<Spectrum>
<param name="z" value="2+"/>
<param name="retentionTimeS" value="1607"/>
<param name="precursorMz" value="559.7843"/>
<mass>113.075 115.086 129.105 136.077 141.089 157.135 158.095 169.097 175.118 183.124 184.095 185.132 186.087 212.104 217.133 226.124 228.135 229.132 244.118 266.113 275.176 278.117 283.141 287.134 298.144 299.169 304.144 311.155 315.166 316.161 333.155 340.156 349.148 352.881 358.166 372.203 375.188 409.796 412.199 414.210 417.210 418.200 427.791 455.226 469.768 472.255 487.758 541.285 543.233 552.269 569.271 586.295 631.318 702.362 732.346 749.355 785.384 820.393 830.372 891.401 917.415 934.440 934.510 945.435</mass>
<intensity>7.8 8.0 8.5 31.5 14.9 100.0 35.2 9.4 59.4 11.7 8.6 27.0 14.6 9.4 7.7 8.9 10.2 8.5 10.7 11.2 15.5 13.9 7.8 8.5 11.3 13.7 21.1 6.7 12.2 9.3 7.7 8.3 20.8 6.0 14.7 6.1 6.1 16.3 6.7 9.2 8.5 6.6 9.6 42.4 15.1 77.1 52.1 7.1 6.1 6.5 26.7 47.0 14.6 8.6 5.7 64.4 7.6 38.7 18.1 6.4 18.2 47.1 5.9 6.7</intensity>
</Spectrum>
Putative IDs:
1) ALNAYNPAER, 0.99
Modifications: none | Cleavages seen: 6 of 9 | Organism: Corynebacterium glutamicum | Observed mass: 1117.554 Da | Order not shown by the fragments: A1-L2, P7-E9
Annotated peaks: 157.135 (a(2)) | 472.255 (y(4)) | 749.355 (y(6)) | 175.118 (y(1)) | 934.440 (y(8)) | 586.295 (y(5)) | 455.226 (y(4)-NH3) | 820.393 (y(7)) | 158.095 (y(1)-NH3) | 136.077 (imm(Y)) | 185.132 (b(2)) | 569.271 (y(5)-NH3) | 349.148 (internal NAY) | 917.415 (y(8)-NH3) | 358.166 (y(3)-NH3) | 186.087 (internal NA) | 299.169 (b(3)) | 228.135 (internal LN) | 212.104 (internal NP) | 169.097 (internal PA) | 287.134 (y(2)-NH3) | 283.141 (internal NPA) | 375.188 (y(6) 2+)

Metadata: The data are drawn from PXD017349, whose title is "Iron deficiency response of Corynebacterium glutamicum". Taxon: Corynebacterium glutamicum ATCC 13032. Conditions of this sample: strain: ATCC 13032; genotype: wild type; material: cells; medium: glucose minimal medium; time: late exponential phase; treatment: regular iron; dose: 36 µM iron. Cleavage enzyme: trypsin. Data were collected on TripleTOF 6600.